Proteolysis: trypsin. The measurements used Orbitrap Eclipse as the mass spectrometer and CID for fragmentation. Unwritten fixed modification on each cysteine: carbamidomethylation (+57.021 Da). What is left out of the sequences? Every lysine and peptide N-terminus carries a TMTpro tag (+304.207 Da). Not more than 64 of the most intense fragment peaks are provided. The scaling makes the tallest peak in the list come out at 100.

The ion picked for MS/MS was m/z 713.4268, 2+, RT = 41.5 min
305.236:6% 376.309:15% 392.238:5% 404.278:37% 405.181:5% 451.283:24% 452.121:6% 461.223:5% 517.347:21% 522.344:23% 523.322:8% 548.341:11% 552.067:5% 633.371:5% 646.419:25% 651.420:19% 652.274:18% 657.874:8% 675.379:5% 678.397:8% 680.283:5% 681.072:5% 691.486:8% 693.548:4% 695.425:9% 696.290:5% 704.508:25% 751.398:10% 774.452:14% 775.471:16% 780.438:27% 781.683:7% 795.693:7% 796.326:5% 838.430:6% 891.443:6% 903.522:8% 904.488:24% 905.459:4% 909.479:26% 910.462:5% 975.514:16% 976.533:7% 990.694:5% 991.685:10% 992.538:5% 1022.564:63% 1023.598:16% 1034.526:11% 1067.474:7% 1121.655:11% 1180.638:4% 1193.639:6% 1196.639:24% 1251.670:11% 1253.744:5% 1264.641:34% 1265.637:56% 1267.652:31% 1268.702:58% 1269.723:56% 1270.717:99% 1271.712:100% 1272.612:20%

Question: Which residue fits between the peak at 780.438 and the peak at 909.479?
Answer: The gap equals 129.041 and corresponds to glutamate (E), which has a residue mass of 129.043.

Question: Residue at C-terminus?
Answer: K, lysine.

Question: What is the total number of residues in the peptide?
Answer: 7 residues long.

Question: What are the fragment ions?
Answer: {"522.344": "y2", "651.420": "y3", "780.438": "y4", "909.479": "y5", "1022.564": "y6", "404.278": "b1", "517.347": "b2", "646.419": "b3", "775.471": "b4", "904.488": "b5", "975.514": "b6", "633.371": "y3-H2O", "891.443": "y5-H2O", "976.533": "b6 iso1"}

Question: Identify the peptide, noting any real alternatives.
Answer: VIEEEAK, 99%
Probably mixed in: SMEVSTQLAR/2 at m/z 713.39, with y6 675.379, b4 751.398, y7 774.452, b5 838.430, y9 1034.526